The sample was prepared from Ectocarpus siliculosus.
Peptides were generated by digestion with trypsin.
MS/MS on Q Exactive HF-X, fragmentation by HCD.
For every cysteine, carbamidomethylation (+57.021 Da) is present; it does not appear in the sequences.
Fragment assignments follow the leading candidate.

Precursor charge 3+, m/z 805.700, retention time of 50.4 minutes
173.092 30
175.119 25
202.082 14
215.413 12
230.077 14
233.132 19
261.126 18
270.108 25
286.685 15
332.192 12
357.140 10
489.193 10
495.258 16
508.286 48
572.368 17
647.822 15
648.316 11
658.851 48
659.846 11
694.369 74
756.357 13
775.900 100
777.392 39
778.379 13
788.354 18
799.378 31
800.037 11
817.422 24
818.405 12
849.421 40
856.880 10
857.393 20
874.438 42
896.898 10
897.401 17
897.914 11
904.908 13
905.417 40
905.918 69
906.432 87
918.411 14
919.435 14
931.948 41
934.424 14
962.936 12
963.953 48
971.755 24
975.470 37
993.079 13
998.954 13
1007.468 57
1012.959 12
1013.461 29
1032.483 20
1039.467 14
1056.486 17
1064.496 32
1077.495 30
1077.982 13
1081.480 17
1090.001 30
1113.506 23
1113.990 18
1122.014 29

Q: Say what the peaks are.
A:
y1 +R	175.119
y4 +RIQ	572.368
y4++	286.685
y8++	508.286
y11++ +SVD	658.851
y12++ +A	694.369
y13++ +Y	775.900
y14++ +M[+15.9949]	849.421
y15++ +N	906.432
y16++ +D	963.953
y17++ +S	1007.468
y18++ +N	1064.496
y19++ +D	1122.014
b2 +AT	173.092
b5 +DNS	489.193
y14-CH4SO++	817.422
y15-CH4SO++	874.438
y16-CH4SO++	931.948
y17-CH4SO++	975.470
y17-NH3++	998.954
y19-CH4SO++	1090.001
b3-H2O	270.108
int. NS	202.082
int. DN	230.077

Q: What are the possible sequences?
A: ATDNSDNM[+15.9949]YASVDQVTDRIQR
Certainty: 99%

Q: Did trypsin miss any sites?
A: After R18; 1 in total.

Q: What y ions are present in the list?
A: y1, y4, y8, y11, y12, y13, y14, y15, y16, y17, y18 and y19.

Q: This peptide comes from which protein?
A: Ribosomal protein rpS22, plastidal (rps22, D8LG85), residues 134 to 154.